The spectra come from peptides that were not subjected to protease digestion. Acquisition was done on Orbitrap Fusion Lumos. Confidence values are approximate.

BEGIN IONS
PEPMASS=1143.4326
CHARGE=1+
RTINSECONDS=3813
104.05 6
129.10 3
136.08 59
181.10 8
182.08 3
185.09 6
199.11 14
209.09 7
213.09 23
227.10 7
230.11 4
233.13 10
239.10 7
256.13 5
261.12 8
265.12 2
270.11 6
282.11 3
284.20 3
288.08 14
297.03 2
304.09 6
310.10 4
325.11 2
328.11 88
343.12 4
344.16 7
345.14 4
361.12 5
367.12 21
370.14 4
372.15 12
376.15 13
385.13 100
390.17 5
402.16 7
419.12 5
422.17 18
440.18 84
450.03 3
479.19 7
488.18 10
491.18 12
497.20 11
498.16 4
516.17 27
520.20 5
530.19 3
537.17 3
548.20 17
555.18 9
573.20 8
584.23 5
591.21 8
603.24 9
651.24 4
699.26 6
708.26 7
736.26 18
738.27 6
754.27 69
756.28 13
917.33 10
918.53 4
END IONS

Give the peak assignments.
  182.08 y1 +Y
  239.10 y2 +G
  370.14 y3 +M
  754.27 y7
  917.33 y8 +Y
  227.10 b2 +EP
  390.17 b3 +Y
  736.26 y7-H2O
  584.23 b5-H2O
  699.26 b6-H2O
  756.28 b7-H2O
  199.11 a2
  288.08 int. DDG
  304.09 int. DGM
  328.11 int. PDD
  361.12 int. DGMG
  376.15 int. YPD
  385.13 int. PDDG
  419.12 int. DDGM
  491.18 int. YPDD
  516.17 int. PDDGM
  573.20 int. PDDGMG
  104.05 immonium M
  136.08 immonium Y

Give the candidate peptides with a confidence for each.
EPYPDDGMGY
Probability: 99%

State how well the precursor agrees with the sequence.
The theoretical value, m/z 1143.4299, yields a relative error of +2.3 ppm.

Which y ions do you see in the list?
y1, y2, y3, y7 and y8.

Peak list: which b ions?
b2 and b3.